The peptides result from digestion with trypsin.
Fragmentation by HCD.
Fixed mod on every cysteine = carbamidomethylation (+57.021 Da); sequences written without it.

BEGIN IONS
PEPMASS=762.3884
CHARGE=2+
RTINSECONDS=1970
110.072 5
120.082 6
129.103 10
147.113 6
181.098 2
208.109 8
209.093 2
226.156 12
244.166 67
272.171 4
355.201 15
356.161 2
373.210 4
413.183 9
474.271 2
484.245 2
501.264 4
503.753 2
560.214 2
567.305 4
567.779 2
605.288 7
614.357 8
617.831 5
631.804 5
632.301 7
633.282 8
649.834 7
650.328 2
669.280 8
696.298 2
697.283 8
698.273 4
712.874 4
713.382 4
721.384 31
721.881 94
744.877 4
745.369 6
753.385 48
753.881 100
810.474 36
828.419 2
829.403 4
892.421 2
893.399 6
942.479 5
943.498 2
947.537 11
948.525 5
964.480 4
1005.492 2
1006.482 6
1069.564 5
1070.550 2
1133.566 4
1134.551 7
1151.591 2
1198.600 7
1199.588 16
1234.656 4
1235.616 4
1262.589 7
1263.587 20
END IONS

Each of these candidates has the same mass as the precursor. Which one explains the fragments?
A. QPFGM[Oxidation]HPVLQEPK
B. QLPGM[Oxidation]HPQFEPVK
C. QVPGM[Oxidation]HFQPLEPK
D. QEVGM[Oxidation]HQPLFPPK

Select A (QPFGM[Oxidation]HPVLQEPK). In terms of matched b and y ions, the counts are 10 for A, 1 for B, 4 for C and 2 for D.

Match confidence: almost certain
Peak labels: {"y1": 147.113, "y2": 244.166, "y3": 373.210, "y4": 501.264, "y5": 614.357, "y7": 810.474, "y8": 947.537, "y8++": 474.271, "y10": 1151.591, "y11++": 649.834, "y1-H2O": 129.103, "y2-H2O": 226.156, "y3-H2O": 355.201, "y4-NH3": 484.245, "y11-CH4SO": 1234.656, "y11-CH4SO++": 617.831, "b2-H2O": 208.109, "b2-NH3": 209.093, "b3-NH3": 356.161, "b4-NH3": 413.183, "b5-NH3": 560.214, "b6-H2O": 696.298, "b6-NH3": 697.283, "b8-H2O": 892.421, "b8-NH3": 893.399, "b9-H2O": 1005.492, "b9-NH3": 1006.482, "b10-H2O": 1133.566, "b10-NH3": 1134.551, "b10-NH3++": 567.779, "b11-NH3": 1263.587, "b11-H2O++": 631.804, "b11-NH3++": 632.301, "parent-H2O++": 753.385, "parent-NH3++": 753.881, "Imm-H": 110.072, "Imm-F": 120.082}